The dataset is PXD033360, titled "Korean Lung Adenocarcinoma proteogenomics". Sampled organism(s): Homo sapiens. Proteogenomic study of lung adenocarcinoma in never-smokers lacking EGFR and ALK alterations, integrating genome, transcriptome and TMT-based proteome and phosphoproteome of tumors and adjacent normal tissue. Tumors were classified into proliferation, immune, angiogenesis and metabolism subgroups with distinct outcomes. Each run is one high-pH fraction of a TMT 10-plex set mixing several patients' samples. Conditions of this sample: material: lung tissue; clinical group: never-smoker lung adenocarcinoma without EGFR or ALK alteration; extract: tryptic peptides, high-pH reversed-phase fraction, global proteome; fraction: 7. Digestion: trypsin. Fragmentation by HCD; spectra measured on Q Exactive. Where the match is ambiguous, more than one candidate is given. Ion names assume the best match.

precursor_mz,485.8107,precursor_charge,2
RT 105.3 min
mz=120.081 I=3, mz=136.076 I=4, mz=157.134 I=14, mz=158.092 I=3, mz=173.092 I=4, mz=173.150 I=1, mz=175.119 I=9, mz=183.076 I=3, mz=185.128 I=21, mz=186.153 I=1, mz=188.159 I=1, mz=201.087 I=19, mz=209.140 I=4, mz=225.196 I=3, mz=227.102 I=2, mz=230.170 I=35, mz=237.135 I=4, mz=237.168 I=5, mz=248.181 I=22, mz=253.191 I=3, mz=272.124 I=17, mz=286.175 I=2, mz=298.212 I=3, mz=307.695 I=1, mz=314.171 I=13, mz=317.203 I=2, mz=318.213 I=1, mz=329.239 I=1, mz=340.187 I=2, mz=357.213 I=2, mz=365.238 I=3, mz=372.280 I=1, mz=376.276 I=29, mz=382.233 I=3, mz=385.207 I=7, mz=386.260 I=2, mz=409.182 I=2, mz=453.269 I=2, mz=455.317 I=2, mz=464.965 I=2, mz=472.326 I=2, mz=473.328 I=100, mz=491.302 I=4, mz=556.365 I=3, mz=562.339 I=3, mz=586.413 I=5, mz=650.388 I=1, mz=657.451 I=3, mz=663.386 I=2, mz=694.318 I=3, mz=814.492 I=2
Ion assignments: 376.276 = y1; 473.328 = y2; 586.413 = y3; 657.451 = y4; 185.128 = b2; 314.171 = b3; 385.207 = b4; 455.317 = y2-H2O; 157.134 = a2; 286.175 = a3; 357.213 = a4; 173.092 = AE-CO internal; 183.076 = AE-H2O internal; 201.087 = AE internal; 272.124 = AEA internal; 230.170 = intact tag
ID: LAEALPK(+229.16) (confidence 0.98)
PTMs: a TMT 6/10/11-plex tag on K7
Calculated monoisotopic mass: 969.6062 Da
Precursor mass error: +0.7 ppm
Measured neutral mass: 969.607 Da